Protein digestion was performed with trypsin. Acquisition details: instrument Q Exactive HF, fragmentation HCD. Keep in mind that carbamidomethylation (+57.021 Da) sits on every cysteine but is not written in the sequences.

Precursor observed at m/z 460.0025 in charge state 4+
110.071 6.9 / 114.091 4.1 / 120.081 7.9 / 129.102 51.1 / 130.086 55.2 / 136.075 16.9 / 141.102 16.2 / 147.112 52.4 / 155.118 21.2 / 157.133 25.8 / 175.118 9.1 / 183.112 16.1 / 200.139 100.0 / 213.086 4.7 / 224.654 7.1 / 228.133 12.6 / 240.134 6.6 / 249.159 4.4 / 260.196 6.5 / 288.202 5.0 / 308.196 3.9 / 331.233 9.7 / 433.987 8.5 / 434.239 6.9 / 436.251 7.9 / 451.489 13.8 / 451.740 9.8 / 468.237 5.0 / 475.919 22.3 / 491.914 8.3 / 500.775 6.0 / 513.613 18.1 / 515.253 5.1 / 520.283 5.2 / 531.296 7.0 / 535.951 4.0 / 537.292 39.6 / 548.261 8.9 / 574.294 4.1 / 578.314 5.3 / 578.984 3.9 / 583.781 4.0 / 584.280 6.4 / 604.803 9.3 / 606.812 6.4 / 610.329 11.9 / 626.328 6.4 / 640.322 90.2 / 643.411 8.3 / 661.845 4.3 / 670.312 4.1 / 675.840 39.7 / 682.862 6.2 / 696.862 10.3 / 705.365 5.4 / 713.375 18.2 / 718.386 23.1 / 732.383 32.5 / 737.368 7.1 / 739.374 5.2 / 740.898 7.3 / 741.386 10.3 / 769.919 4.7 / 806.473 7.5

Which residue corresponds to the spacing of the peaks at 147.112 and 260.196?
The difference is 113.084, which corresponds to leucine or isoleucine (L/I), residue mass 113.084.

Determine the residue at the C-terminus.
That is lysine (K).

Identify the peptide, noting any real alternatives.
NIAIGRPDEATRPDALK (very strong, 99%)

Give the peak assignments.
129.102 (y1-H2O) | 130.086 (y1-NH3) | 147.112 (y1) | 200.139 (a2) | 228.133 (b2) | 260.196 (y2) | 331.233 (y3) | 436.251 (y8 2+) | 475.919 (y13 3+) | 500.775 (y9 2+) | 513.613 (y14 3+) | 537.292 (y15 3+) | 606.812 (y11 2+) | 670.312 (PDEATR internal) | 713.375 (y13 2+) | 769.919 (y14 2+)

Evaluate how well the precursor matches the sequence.
Theory gives m/z 460.0036; the error is then -2.4 ppm.

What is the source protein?
Aquaporin TIP1-1 (TIP1-1, P25818, Arabidopsis thaliana), residues 5 to 21; the same sequence is also encoded elsewhere (other genes: 1).

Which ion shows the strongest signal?
Peak m/z 200.139 -> a2: the first 2 residues (NI), charge 1+, minus CO.